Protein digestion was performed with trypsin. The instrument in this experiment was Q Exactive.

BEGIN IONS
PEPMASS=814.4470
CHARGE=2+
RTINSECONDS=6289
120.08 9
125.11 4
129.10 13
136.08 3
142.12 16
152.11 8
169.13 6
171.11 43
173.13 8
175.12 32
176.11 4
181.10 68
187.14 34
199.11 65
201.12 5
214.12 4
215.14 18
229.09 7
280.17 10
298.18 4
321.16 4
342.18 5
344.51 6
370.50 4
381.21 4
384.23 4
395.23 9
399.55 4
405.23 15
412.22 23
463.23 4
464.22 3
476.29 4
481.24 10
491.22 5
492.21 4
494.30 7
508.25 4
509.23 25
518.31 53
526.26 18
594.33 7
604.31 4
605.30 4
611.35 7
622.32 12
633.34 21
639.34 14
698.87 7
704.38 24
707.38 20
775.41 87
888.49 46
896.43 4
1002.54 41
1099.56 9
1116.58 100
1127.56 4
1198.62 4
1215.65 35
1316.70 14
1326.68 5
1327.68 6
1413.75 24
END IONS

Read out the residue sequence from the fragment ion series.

Given a precursor m/z of 814.4470 and a charge of 2+, the neutral mass equals 1626.879 Da.

y series, reading in from the C-terminus, initial value water plus a proton (19.018):
y1 175.12: +156.10 = R
y3 405.23: +230.11 = tentatively E + T, or M + V, order unknown
y4 518.31: +113.08 = L/I
y5 633.34: +115.03 = D
y6 704.38: +71.04 = A
y7 775.41: +71.03 = A
y8 888.49: +113.08 = L/I
y9 1002.54: +114.05 = N
y10 1116.58: +114.04 = N
y11 1215.65: +99.07 = V
y12 1316.70: +101.05 = T
y13 1413.75: +97.05 = P
Remainder from the last y ion to MH+: 214.14 = tentatively L/I + T, order unknown

Putting the steps together: (214.14 Da)PTVNNLAADL(230.11 Da)R. This is not a full sequence. L is written for L/I.

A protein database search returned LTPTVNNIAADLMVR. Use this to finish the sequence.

Gap 214.14 -> LT (214.132)
Gap 230.11 -> MV (230.109)
The whole peptide comes to 1626.876 Da, against 1626.879 measured.

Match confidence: 0.99
Peaks accounted for: 1116.58 -> y(10) | 775.41 -> y(7) | 181.10 -> int. TP-H2O | 199.11 -> int. TP | 518.31 -> y(4) | 888.49 -> y(8) | 171.11 -> int. TP-CO | 1002.54 -> y(9) | 1215.65 -> y(11) | 187.14 -> a(2) | 175.12 -> y(1) | 1413.75 -> y(13) | 704.38 -> y(6) | 412.22 -> int. PTVN | 633.34 -> y(5) | 707.38 -> y(13)++ | 215.14 -> b(2) | 526.26 -> int. PTVNN | 405.23 -> y(3) | 639.34 -> int. PTVNNI | 1316.70 -> y(12) | 280.17 -> int. PTV-H2O | 395.23 -> b(4)-H2O | 1099.56 -> y(10)-NH3 | 173.13 -> int. TV-CO | 229.09 -> int. NN | 494.30 -> b(5)-H2O | 698.87 -> y(13)-NH3++ | 201.12 -> int. TV | 342.18 -> int. NNI | 1198.62 -> y(11)-NH3 | 214.12 -> int. VN | 298.18 -> int. PTV